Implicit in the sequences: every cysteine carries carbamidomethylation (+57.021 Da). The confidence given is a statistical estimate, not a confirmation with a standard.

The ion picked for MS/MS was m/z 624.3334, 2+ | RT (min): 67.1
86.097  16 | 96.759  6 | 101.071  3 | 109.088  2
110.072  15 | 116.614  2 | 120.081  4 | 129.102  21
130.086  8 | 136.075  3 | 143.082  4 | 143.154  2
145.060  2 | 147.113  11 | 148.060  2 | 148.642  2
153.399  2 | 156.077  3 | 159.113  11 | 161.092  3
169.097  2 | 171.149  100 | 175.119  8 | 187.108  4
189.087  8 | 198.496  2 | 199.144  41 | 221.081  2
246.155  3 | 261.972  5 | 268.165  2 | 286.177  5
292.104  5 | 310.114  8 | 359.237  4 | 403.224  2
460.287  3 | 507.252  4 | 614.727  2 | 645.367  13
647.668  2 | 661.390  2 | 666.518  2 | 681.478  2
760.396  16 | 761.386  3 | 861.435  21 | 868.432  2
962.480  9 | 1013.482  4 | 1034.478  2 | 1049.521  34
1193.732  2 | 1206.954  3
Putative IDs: {"VVSTTDGQTLAR": "99%"}
Elemental formula: C51H90N16O20
Calculated mass: 1246.6517 Da
Error: +0.4 ppm
Explained intensity: 68%
From protein: small monomeric GTPase (TRIADDRAFT_30838, B3S851)
Peak identities: 175.119 y_1+, 246.155 y_2+, 359.237 y_3+, 460.287 y_4+, 645.367 y_6+, 760.396 y_7+, 861.435 y_8+, 962.480 y_9+, 1049.521 y_10+, 199.144 b_2+, 286.177 b_3+, 268.165 b_3-H2O+, 171.149 a_2+, 159.113 int(VS-CO), 161.092 int(ST-CO), 169.097 int(VS-H2O), 187.108 int(VS), 189.087 int(ST), 86.097 Imm-L/I, 101.071 Imm-Q

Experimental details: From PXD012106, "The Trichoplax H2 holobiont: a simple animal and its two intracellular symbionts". The specimen is from Trichoplax sp. H2. Experimental condition: material: whole animals. Digestion of the proteins employed trypsin. Precursors were fragmented using HCD; instrument: Q Exactive.